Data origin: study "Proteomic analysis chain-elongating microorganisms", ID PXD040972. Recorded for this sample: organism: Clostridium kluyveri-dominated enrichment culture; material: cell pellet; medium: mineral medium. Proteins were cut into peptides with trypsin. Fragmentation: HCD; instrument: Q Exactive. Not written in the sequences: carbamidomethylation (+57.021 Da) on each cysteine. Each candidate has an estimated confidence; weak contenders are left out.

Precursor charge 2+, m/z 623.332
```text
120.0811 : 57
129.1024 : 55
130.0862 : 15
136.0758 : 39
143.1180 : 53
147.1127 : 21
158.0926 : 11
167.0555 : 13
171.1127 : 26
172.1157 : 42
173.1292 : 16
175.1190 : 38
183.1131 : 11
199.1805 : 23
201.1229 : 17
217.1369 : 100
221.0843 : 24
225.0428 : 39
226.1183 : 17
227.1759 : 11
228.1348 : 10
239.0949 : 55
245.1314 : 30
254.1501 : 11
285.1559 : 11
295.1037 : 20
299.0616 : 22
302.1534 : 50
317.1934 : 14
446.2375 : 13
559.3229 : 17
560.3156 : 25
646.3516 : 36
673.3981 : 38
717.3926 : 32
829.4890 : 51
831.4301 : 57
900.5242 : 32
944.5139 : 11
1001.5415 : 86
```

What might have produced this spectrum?
MLGLNASIEAAR, probability 90%

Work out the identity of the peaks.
[(158.09, "y1-17"), (175.12, "y1"), (217.14, "a2"), (245.13, "b2"), (285.16, "GLN internal"), (302.15, "b3"), (317.19, "y3"), (446.24, "y4"), (559.32, "y5"), (646.35, "y6"), (717.39, "y7"), (831.43, "y8"), (944.51, "y9"), (1001.54, "y10")]

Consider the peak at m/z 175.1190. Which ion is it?
At m/z 175.1190 the ion is y1, which denotes the last residue (R), charge 1+.

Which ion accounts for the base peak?
The peak at m/z 217.1369 comes from a2, that is, the first 2 residues (ML), charge 1+, minus CO.

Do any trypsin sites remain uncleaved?
Zero.

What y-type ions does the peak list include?
y1, y3, y4, y5, y6, y7, y8, y9 and y10.